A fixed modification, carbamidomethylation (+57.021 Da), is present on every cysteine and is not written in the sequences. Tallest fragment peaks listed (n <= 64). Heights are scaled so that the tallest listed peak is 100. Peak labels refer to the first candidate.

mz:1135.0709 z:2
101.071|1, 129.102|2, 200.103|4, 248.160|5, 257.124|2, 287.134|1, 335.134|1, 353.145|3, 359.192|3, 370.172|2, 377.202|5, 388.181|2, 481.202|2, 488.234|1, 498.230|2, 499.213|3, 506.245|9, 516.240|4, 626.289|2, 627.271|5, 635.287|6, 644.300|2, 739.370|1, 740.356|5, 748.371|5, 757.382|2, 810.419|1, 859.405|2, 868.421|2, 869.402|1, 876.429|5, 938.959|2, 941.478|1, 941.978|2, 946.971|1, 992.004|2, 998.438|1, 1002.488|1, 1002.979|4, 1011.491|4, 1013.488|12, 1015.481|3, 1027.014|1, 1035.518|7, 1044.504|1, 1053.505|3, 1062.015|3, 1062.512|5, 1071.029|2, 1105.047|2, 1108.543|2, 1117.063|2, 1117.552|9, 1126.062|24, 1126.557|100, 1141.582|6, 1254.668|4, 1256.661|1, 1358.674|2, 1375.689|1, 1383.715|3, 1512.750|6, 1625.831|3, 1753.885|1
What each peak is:
a1 101.071
y1-H2O 129.102
b2 200.103
y2 248.160
int. QQ 257.124
b3 287.134
y3-H2O 359.192
b4-H2O 370.172
y3 377.202
b4 388.181
y4-H2O 488.234
b5-H2O 498.230
b5-NH3 499.213
y4 506.245
b5 516.240
b6-H2O 626.289
b6-NH3 627.271
y5 635.287
b6 644.300
b7-H2O 739.370
b7-NH3 740.356
y6 748.371
b7 757.382
y7-NH3 859.405
b8-H2O 868.421
b8-NH3 869.402
y7 876.429
y15++ 941.478
y15++ 13C 941.978
b16++ 946.971
y16++ 992.004
b9-NH3 998.438
b17-H2O++ 1002.488
b17-NH3++ 1002.979
b17++ 1011.491
y8 1013.488
y17-NH3++ 1027.014
y17++ 1035.518
b18-NH3++ 1053.505
b18++ 1062.015
b18++ 13C 1062.512
y18++ 1071.029
parent-H2O++ 1126.062
parent-NH3++ 1126.557
y9 1141.582
y10 1254.668
b12-H2O 1375.689
y11 1383.715
y12 1512.750
y13 1625.831
y14 1753.885
Top hit: QASTQQIEELKHQLEEETK
Confidence: 0.99
Next best: nothing close
Modifications: none
Formula: C95H157N27O37
Monoisotopic mass: 2268.1234 Da
Error: +1.7 ppm
Explained intensity: 90%
Backbone bonds with an ion: 18 of 18
Organism: Homo sapiens
Residues the ladder does not order: none

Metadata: Organism: Homo sapiens. Recorded for this sample: method: strong cation exchange fractionation; extract: strong cation exchange peptide fraction; fraction: SCX fraction 5. Cleaved with trypsin. MS/MS fragmentation: HCD.